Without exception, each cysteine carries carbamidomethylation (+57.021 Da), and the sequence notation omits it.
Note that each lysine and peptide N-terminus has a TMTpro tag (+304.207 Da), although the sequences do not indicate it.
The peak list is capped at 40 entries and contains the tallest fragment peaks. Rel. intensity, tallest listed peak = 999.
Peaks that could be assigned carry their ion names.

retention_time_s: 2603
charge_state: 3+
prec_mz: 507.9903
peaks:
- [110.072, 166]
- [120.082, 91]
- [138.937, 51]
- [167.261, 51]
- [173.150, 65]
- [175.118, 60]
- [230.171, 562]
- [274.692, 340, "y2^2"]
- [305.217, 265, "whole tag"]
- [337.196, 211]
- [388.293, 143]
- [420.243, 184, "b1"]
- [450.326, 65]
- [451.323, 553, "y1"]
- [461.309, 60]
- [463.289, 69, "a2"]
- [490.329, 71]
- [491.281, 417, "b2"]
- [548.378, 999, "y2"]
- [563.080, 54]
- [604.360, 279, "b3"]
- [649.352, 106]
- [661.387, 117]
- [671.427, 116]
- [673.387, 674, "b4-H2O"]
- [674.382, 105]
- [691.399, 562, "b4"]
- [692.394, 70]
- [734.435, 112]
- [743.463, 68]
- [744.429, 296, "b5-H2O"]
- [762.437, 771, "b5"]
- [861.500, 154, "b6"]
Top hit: DALSAVLPK, 0.99
Modifications: only the fixed ones | Formula: C57[13C]14H122N12[15N]4O19 | Mass error: +4.4 ppm | Share of listed intensity explained: 70% | Backbone bonds with an ion: 8 of 8 | Observed mass: 1520.949 Da | Stretches of unproven order: none

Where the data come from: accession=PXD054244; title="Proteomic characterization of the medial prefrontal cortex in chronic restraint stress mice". Sample species: Mus musculus. Conditions of this sample: material: medial prefrontal cortex. Peptides were generated by digestion with trypsin. Instrument for these spectra: Orbitrap Fusion Lumos.